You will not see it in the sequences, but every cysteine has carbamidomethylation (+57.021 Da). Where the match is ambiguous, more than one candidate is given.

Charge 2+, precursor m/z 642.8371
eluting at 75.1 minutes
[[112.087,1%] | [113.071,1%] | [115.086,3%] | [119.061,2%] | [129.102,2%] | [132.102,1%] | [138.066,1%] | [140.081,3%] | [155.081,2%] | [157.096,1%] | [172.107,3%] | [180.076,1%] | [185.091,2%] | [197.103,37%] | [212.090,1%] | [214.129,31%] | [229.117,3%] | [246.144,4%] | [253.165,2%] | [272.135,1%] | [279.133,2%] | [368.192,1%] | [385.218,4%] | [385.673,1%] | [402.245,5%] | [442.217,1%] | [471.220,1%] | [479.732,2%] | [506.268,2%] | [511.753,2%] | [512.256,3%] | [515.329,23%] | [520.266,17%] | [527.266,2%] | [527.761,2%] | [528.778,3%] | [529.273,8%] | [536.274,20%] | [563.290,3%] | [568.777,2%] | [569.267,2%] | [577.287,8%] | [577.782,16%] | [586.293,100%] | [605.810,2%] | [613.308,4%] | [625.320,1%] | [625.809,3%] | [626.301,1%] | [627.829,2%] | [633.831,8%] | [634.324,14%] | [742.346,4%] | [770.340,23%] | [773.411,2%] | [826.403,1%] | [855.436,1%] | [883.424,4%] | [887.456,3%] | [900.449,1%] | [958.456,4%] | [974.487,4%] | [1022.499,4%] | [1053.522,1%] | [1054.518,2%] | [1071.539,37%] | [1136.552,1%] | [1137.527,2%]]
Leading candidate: GRPSNEELRNL
ID confidence: very strong, 99%
Elemental formula: C52H89N19O19
Intensity explained: 60%
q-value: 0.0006
Source protein: Septin-11 (SEPTIN11, Q9NVA2)
Protein positions: 6-16
Species: Homo sapiens
Neutral mass: 1283.660 Da
Order not fixed by the main ion series: G1-R2
Marked peaks: 132.102 is y1, 246.144 is y2, 402.245 is y3, 515.329 is y4, 773.411 is y6, 887.456 is y7, 974.487 is y8, 1071.539 is y9, 536.274 is y9^2+, 214.129 is b2, 512.256 is b5, 770.340 is b7, 385.673 is b7^2+, 883.424 is b8, 442.217 is b8^2+, 520.266 is b9^2+, 577.287 is b10^2+, 229.117 is y2-17, 385.218 is y3-17, 1053.522 is y9-18, 1054.518 is y9-17, 527.266 is y9-18^2+, 527.761 is y9-17^2+, 605.810 is y10-17^2+, 197.103 is b2-17, 1022.499 is b9-17, 511.753 is b9-17^2+, 568.777 is b10-17^2+, 742.346 is a7, 855.436 is a8, 633.831 is parent-18^2+, 634.324 is parent-17^2+, 157.096 is PS-28 internal, 185.091 is PS internal, 112.087 is imm R-17

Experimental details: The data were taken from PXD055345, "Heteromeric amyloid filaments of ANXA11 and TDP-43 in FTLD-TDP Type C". Sample species: Homo sapiens. Experimental condition: material: prefrontal cortex, sarkosyl-insoluble filament extract; clinical group: FTLD-TDP type C; extract: sarkosyl-insoluble, chymotrypsin digest; fraction: 2. Digestion was done with chymotrypsin. Acquisition: HCD on Q Exactive Plus.